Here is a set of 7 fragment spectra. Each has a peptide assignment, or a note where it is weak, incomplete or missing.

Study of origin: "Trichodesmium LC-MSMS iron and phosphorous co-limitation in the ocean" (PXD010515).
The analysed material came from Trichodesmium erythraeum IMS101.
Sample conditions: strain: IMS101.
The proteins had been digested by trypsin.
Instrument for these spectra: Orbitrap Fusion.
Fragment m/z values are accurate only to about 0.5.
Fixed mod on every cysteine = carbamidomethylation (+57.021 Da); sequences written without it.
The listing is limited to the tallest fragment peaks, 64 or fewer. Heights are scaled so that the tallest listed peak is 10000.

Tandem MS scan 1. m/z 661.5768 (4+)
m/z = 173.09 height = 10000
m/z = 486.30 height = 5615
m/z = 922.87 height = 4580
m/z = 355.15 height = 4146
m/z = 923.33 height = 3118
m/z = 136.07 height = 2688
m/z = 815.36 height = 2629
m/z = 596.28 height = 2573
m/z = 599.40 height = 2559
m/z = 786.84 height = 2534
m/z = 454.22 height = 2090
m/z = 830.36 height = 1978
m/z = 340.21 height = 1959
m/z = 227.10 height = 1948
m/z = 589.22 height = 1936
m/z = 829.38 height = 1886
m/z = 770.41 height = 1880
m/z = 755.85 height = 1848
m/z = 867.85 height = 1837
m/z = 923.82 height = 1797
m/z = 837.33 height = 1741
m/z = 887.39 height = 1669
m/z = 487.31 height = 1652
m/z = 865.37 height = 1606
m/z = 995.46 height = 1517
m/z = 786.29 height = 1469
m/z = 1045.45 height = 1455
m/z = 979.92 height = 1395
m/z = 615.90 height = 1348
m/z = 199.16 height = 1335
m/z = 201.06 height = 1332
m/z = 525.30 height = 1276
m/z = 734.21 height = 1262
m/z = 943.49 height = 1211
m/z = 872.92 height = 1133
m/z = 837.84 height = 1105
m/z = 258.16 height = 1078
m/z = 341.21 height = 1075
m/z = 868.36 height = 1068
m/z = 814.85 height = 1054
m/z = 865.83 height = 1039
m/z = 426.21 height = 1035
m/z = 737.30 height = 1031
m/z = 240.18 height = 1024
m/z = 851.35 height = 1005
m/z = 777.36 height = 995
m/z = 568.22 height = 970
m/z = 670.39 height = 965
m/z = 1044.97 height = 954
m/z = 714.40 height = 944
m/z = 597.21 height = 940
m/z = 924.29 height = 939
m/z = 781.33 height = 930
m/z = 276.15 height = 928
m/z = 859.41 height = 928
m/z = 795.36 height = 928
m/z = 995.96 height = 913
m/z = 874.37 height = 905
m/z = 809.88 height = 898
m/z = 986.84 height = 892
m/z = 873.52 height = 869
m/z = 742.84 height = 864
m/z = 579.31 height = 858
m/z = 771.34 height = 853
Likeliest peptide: SLPEQVAAIYSGINGYLDDIPLEK with a calcium ion in place of two protons (+37.947 Da); the site is not settled
Estimated probability: 0.40
Other contenders: other [0.60]
Fragment assignments: [(136.07, "immonium Y"), (173.09, "a2"), (201.06, "b2"), (258.16, "y2-H2O"), (276.15, "y2"), (486.30, "y4"), (487.31, "y4+i"), (599.40, "y5"), (714.40, "y6 or y12²⁺"), (742.84, "y13²⁺"), (786.29, "y14²⁺"), (867.85, "y15²⁺"), (995.46, "y18²⁺"), (1044.97, "y19²⁺")]

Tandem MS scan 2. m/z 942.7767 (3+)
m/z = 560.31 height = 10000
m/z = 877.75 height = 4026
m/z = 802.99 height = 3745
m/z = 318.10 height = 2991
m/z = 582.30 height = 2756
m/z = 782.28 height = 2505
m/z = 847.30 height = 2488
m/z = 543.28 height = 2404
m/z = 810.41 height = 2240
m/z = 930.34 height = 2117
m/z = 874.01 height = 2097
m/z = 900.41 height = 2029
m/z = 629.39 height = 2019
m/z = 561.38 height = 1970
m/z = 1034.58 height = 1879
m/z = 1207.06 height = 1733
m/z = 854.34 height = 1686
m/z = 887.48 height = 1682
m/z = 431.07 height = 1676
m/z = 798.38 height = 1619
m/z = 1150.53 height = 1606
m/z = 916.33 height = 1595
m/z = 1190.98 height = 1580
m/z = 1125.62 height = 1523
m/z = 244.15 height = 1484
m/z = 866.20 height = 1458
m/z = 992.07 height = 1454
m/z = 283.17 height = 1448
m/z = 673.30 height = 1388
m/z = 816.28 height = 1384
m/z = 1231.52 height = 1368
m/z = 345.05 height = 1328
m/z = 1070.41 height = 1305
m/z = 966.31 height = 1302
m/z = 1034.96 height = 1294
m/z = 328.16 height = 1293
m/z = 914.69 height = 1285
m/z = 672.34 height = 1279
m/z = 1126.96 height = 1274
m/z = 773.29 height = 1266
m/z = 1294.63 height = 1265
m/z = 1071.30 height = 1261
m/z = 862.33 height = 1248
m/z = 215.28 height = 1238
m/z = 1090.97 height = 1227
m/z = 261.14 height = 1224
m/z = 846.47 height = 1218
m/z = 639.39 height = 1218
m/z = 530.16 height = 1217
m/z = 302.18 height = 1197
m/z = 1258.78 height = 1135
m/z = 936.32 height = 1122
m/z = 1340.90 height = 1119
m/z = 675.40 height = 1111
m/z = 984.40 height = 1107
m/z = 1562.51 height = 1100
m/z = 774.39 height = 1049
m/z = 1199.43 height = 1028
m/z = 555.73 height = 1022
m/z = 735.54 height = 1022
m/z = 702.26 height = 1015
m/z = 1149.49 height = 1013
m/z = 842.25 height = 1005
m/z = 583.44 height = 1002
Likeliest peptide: VDSDLDDTLIDKENQSEIVDPTTNK plus a sodium ion in place of a proton (+21.982 Da), site not determined
Estimated probability: 0.90
Other contenders: none
Fragment assignments: [(215.28, "b2"), (244.15, "y2-NH3"), (261.14, "y2"), (302.18, "b3"), (530.16, "b5"), (560.31, "y5"), (561.38, "y5+i"), (673.30, "y12²⁺"), (675.40, "y6"), (782.28, "b7"), (798.38, "b14²⁺"), (862.33, "b15²⁺"), (887.48, "y8"), (916.33, "y16²⁺"), (1149.49, "y20²⁺"), (1231.52, "y11"), (1340.90, "b24²⁺")]

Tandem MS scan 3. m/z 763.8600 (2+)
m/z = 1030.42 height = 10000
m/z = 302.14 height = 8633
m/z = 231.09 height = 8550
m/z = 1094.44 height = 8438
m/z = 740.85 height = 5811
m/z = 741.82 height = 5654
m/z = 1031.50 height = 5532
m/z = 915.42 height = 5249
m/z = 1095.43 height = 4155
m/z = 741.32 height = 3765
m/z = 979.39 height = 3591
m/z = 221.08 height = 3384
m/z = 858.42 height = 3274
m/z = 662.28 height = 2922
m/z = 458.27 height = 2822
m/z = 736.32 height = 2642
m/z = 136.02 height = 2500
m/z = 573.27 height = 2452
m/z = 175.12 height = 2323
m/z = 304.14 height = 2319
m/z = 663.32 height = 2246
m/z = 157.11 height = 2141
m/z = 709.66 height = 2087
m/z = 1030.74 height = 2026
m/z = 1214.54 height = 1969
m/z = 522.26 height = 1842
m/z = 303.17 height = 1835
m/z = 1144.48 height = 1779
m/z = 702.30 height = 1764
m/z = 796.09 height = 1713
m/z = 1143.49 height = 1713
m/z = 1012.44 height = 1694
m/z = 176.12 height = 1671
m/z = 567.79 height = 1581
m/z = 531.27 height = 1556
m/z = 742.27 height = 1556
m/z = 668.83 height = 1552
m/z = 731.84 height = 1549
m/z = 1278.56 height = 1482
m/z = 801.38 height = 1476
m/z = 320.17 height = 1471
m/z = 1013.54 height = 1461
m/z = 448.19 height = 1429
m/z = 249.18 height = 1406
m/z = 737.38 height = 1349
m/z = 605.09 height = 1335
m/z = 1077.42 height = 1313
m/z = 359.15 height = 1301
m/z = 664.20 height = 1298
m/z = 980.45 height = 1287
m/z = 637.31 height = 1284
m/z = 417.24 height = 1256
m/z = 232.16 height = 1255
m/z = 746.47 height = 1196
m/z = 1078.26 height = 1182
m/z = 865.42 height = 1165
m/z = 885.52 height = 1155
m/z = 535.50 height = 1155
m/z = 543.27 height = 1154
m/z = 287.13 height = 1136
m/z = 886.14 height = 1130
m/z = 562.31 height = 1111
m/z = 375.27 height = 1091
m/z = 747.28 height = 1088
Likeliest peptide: FTALN[Deamidated]GGEVDM[Oxidation]LSR
Estimated probability: 0.98
Other contenders: none
Formula: C64H103N17O24S
Fragment assignments: [(157.11, "y1-H2O"), (175.12, "y1"), (221.08, "a2"), (231.09, "b2-H2O"), (249.18, "b2"), (302.14, "b3-H2O"), (320.17, "b3"), (375.27, "y3"), (522.26, "y4"), (531.27, "b5-NH3"), (637.31, "y5"), (662.28, "b7"), (736.32, "y6"), (737.38, "y6+i"), (865.42, "y7"), (979.39, "y9"), (980.45, "y9+i"), (1077.42, "y10-NH3"), (1094.44, "y10"), (1095.43, "y10+i"), (1278.56, "y12")]

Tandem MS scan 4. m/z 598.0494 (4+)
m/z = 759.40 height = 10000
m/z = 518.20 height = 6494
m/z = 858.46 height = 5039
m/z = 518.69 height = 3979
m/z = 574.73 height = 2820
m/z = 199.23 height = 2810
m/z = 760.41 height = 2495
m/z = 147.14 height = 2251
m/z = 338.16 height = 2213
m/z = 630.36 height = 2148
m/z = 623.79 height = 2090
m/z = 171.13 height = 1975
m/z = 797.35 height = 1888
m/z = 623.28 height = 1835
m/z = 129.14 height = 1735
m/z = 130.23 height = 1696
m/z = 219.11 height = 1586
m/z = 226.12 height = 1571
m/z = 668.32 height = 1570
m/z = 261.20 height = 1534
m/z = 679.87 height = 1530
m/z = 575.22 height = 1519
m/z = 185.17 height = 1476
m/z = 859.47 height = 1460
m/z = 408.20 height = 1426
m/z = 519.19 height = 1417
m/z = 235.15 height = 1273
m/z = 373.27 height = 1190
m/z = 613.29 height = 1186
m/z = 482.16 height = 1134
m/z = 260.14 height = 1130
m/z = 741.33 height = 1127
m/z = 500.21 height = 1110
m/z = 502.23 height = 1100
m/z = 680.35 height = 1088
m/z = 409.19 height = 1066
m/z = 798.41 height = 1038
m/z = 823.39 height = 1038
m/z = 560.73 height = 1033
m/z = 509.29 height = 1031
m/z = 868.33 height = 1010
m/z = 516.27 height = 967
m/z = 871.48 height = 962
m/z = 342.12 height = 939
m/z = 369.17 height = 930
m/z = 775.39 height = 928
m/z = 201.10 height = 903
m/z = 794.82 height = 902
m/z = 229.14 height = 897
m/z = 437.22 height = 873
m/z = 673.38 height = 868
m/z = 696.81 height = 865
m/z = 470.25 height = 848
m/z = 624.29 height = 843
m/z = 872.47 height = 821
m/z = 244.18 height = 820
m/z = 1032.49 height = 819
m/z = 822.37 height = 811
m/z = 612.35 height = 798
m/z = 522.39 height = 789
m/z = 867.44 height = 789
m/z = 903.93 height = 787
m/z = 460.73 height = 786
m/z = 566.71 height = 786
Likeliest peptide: LLDSGVAPEDIPLPHEFLFNK and a calcium ion in place of two protons (+37.947 Da), position not fixed by the fragments
Estimated probability: 0.40
Other contenders: other [0.60]
Fragment assignments: [(147.14, "y1"), (199.23, "a2"), (261.20, "y2"), (342.12, "b3"), (408.20, "y3"), (460.73, "b9²⁺"), (509.29, "b10-H2O²⁺"), (516.27, "y8²⁺"), (518.20, "b10²⁺"), (574.73, "b11²⁺"), (612.35, "y10-H2O²⁺"), (623.28, "b12²⁺"), (668.32, "y5"), (679.87, "b13²⁺"), (759.40, "y20³⁺"), (797.35, "y6 or b15²⁺"), (858.46, "y14-H2O²⁺"), (867.44, "y14²⁺")]

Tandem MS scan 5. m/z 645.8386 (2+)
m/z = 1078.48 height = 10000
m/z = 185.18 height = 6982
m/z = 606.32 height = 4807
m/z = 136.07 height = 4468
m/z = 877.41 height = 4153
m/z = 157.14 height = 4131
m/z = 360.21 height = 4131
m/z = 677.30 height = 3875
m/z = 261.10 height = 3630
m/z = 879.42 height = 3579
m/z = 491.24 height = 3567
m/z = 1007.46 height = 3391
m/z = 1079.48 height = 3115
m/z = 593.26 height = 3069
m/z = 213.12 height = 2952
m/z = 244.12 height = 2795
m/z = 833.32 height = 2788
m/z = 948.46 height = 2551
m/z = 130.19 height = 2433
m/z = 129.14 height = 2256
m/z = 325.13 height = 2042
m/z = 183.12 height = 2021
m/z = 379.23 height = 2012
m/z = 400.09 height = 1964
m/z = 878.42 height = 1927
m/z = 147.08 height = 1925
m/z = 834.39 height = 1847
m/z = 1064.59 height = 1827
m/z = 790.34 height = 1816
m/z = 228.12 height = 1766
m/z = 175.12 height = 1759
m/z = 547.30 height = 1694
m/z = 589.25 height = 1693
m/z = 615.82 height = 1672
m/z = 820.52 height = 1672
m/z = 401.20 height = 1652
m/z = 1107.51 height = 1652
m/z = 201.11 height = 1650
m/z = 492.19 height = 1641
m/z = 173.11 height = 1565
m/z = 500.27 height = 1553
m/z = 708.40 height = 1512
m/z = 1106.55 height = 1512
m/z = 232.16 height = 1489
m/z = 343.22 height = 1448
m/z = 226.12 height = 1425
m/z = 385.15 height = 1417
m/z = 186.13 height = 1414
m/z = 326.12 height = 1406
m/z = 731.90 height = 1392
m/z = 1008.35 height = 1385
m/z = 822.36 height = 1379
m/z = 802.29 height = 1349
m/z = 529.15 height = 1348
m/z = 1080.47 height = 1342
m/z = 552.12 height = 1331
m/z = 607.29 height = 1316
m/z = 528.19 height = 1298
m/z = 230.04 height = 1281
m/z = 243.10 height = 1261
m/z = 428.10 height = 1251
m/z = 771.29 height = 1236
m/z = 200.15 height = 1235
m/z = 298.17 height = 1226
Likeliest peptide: ALGTASLAN[Deamidated]MVGGK
Estimated probability: 0.98
Other contenders: none
Formula: C54H95N15O19S
Fragment assignments: [(129.14, "y1-H2O"), (147.08, "y1"), (157.14, "a2"), (185.18, "b2"), (243.10, "y3-H2O"), (244.12, "y3-NH3"), (261.10, "y3"), (325.13, "b4-H2O"), (343.22, "b4"), (360.21, "y4"), (491.24, "y5"), (589.25, "y6-NH3"), (606.32, "y6"), (607.29, "y6+i"), (677.30, "y7"), (790.34, "y8"), (877.41, "y9"), (878.42, "y9+i"), (948.46, "y10"), (1106.55, "y12")]

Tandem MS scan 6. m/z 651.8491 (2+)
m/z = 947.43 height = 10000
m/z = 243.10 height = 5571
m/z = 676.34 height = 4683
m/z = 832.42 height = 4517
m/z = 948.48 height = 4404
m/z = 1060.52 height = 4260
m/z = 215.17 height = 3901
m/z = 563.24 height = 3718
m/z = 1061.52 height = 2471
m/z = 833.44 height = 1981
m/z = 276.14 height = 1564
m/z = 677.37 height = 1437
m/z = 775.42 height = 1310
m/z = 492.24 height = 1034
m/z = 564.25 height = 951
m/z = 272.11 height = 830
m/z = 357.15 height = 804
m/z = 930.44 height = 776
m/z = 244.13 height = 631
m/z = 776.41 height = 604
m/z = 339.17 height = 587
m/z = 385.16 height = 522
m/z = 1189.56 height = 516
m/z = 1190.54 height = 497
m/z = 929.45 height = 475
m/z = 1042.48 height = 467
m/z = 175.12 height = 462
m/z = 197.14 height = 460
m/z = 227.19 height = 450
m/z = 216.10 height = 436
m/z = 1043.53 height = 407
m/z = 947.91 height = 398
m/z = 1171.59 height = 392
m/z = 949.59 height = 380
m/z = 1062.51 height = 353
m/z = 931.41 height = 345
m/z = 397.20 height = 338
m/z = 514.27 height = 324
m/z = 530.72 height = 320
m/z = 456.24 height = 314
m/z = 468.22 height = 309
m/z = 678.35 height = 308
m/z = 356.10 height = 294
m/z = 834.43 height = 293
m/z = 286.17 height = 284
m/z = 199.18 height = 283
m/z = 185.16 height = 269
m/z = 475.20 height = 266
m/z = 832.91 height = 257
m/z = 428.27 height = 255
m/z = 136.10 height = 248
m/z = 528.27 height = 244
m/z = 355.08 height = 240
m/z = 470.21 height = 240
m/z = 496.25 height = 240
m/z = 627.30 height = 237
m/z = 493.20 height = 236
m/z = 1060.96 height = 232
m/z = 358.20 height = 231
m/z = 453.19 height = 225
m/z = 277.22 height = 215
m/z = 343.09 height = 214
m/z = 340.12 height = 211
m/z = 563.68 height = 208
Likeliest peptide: IEIN[Deamidated]GVIASETR
Estimated probability: 0.95
Other contenders: none
Formula: C55H95N15O21
Fragment assignments: [(175.12, "y1"), (215.17, "a2"), (243.10, "b2"), (276.14, "y2"), (356.10, "b3"), (453.19, "b4-H2O"), (475.20, "y4-NH3"), (492.24, "y4"), (493.20, "y4+i"), (528.27, "b5"), (530.72, "y10²⁺"), (563.24, "y5"), (627.30, "b6"), (676.34, "y6"), (677.37, "y6+i"), (775.42, "y7"), (776.41, "y7+i"), (832.42, "y8"), (929.45, "y9-H2O"), (930.44, "y9-NH3"), (931.41, "y9-NH3+i"), (947.43, "y9"), (1042.48, "y10-H2O"), (1060.52, "y10"), (1171.59, "y11-H2O"), (1189.56, "y11")]

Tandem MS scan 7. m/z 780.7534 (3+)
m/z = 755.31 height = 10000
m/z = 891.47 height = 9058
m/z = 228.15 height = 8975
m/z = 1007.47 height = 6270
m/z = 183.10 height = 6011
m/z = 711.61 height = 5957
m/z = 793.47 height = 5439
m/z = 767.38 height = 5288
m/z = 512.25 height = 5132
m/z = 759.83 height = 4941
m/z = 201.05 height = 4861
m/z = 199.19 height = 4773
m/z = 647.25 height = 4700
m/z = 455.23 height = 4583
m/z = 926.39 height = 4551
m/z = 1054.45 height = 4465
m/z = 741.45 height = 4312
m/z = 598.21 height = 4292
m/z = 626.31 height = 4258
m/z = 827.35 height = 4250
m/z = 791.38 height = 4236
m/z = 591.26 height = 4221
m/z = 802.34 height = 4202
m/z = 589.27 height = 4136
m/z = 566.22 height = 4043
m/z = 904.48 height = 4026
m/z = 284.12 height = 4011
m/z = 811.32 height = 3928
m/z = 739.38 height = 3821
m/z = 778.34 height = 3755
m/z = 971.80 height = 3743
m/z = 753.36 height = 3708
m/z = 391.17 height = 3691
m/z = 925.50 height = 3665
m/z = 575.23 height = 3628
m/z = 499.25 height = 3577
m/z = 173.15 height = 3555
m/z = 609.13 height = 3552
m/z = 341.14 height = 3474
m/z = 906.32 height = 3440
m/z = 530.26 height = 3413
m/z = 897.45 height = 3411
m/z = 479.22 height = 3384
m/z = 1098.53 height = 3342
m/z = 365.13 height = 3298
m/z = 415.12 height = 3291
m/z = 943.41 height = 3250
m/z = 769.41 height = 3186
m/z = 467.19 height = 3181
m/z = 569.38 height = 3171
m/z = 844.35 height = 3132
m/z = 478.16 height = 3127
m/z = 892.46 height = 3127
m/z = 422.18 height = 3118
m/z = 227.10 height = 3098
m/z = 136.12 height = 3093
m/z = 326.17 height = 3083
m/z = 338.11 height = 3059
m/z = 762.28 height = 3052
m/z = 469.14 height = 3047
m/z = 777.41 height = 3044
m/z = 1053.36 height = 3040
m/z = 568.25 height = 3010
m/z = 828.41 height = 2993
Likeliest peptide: ILVGPGENAGVVDLDN[Deamidated]GLQLAFK
Estimated probability: 0.55
Other contenders: ILVGPGENAGVVDLDNGLQ[Deamidated]LAFK [0.20]; ILVGPGEN[Deamidated]AGVVDLDNGLQLAFK [0.05]; other [0.20]
Positional isomers that this scan does not fully resolve.
Fragment assignments under the best match: [(199.19, "a2"), (227.10, "b2"), (326.17, "b3"), (365.13, "y3"), (478.16, "y4"), (811.32, "b17²⁺"), (891.47, "y8"), (892.46, "y8+i"), (1007.47, "b11")]